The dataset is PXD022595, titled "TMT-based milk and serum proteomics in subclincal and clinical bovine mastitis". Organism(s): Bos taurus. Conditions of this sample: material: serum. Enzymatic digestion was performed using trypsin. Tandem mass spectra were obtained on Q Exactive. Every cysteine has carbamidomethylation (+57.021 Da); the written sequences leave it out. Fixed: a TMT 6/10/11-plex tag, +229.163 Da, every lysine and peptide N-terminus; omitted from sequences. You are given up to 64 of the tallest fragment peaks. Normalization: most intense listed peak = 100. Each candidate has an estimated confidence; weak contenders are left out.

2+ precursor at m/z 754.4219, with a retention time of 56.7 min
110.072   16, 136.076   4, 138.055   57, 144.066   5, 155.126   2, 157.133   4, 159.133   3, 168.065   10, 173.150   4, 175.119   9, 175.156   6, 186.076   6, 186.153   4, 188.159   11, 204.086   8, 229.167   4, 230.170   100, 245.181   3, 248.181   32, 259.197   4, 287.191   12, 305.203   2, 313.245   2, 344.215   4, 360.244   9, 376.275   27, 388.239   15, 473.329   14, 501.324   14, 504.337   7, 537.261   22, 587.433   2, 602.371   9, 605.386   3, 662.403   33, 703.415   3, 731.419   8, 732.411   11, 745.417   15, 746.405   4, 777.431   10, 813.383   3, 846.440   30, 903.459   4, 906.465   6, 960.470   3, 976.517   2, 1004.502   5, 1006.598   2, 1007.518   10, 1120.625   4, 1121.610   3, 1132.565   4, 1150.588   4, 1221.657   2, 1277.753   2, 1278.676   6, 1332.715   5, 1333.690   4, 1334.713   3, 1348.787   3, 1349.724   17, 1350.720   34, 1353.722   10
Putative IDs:
#1 GTLTEDGTQK (confidence 99%)
Chemical formula: C58[13C]8H112N14[15N]2O23
Calculated monoisotopic mass: 1506.8295 Da
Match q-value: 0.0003
Measured neutral mass: 1506.829 Da
Residues whose order the peaks leave open: none
Annotation:
230.170,cleaved tag
259.197,a1
287.191,b1
360.244,a2
376.275,y1
388.239,b2
473.329,a3
501.324,b3
504.337,y2
602.371,b4
605.386,y3
662.403,y4
703.415,a5
731.419,b5
745.417,parent-H2O²⁺
777.431,y5
846.440,b6
903.459,b7
906.465,y6
976.517,a8
1004.502,b8
1007.518,y7
1132.565,b9
1221.657,y9